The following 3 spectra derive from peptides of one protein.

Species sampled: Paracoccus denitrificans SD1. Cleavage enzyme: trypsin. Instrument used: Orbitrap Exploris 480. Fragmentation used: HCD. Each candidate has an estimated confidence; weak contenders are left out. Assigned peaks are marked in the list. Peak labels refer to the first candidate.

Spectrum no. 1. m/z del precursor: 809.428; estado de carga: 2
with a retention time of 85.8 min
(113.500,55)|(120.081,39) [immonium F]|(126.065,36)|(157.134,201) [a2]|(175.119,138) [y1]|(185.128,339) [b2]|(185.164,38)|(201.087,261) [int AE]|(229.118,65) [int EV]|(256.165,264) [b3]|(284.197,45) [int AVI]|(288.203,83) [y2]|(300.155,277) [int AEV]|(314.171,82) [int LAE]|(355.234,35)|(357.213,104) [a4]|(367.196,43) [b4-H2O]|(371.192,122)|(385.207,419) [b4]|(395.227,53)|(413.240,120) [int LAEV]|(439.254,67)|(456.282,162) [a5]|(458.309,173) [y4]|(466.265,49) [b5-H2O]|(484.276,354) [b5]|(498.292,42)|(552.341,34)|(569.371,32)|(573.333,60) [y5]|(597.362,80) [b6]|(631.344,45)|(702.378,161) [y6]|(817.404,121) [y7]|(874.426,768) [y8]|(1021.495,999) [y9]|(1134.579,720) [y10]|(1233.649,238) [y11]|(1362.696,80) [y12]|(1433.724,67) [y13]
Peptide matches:
1. ALAEVIFGDEDAVIR | 99%

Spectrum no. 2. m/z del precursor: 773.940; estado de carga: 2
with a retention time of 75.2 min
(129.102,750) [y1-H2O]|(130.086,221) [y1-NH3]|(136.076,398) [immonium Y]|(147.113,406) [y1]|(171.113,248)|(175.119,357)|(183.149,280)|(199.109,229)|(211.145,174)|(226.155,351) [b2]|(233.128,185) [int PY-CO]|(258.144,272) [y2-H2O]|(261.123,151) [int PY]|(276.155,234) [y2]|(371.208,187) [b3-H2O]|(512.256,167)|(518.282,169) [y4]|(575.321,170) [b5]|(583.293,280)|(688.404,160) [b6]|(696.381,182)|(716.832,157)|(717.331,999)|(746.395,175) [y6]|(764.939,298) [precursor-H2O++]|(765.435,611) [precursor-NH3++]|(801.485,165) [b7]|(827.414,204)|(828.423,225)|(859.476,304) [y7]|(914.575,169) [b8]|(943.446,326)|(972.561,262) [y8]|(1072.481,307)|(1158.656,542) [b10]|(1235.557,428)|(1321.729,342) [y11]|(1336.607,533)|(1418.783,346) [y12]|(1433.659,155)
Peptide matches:
1. KPYSVILLDEIEK | 99%

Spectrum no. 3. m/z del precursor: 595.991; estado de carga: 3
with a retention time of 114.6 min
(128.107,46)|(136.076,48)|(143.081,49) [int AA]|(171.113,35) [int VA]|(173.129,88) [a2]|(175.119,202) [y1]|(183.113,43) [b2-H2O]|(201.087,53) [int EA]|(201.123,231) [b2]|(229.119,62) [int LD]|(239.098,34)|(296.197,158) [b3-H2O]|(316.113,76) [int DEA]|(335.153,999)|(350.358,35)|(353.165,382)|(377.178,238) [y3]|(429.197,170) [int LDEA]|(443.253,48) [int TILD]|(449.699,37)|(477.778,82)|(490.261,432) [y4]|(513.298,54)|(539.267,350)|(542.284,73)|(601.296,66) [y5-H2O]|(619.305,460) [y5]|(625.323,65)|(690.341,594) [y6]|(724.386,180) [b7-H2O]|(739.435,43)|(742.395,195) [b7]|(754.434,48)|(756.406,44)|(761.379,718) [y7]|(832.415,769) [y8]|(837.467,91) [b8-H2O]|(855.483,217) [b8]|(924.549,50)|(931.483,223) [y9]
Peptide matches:
1. VTILDEALVAAAELSDR | 99%

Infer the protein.
ATPase AAA-2 domain protein (Pden_4012, A1B984).

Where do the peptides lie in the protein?
VTILDEALVAAAELSDR (456-472), ALAEVIFGDEDAVIR (649-663), KPYSVILLDEIEK (701-713).

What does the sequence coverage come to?
45 of 953 residues covered (5%).